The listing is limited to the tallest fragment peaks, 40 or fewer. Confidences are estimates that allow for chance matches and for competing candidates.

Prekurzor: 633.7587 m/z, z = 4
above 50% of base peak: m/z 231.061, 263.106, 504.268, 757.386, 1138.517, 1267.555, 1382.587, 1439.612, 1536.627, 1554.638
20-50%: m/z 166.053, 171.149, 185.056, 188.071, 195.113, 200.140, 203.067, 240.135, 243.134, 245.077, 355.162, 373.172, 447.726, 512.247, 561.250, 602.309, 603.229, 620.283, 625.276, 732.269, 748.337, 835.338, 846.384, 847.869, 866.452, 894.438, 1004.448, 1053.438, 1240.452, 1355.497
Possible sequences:
* KATEQQAHEDEDGDDDDEKDEL (prob. 0.99)
Mods: none
Chemical formula: C99H150N28O50
Monoisotopic mass: 2531.0056 Da
Precursor mass error: +0.1 ppm
Matched intensity: 67%
Measured neutral mass: 2531.006 Da
Order not fixed by the main ion series: K1-A2, T3-A7, D17-E18, K19-L22
Assigned peaks:
- 504.268: y4
- 748.337: y6
- 200.140: b2
- 757.386: b7
- 894.438: b8
- 447.726: b8++
- 512.247: b9++
- 1138.517: b10
- 1267.555: b11
- 1382.587: b12
- 1439.612: b13
- 1554.638: b14
- 835.338: b15++
- 243.134: y2-H2O
- 561.250: b10-NH3++
- 625.276: b11-H2O++
- 1536.627: b14-H2O
- 866.452: a8
- 203.067: internal DD-CO
- 231.061: internal DD
- 245.077: internal ED
- 355.162: internal DEK-H2O
- 373.172: internal DEK

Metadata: Organism of origin: Caenorhabditis elegans. Experimental condition: strain: syp-4::ha(ie29); gfp::cosa-1(meIs8); genotype: HA-tagged SYP-4, GFP-tagged COSA-1; material: meiotic nuclei from germline; time: young adult (48 hours after L1); medium: peptone-enriched nematode growth medium with E. coli OP50; treatment: bait: anti-HA antibody (SYP-4::HA); extract: anti-HA immunoprecipitation, in-gel digestion. Digestion was done with chymotrypsin.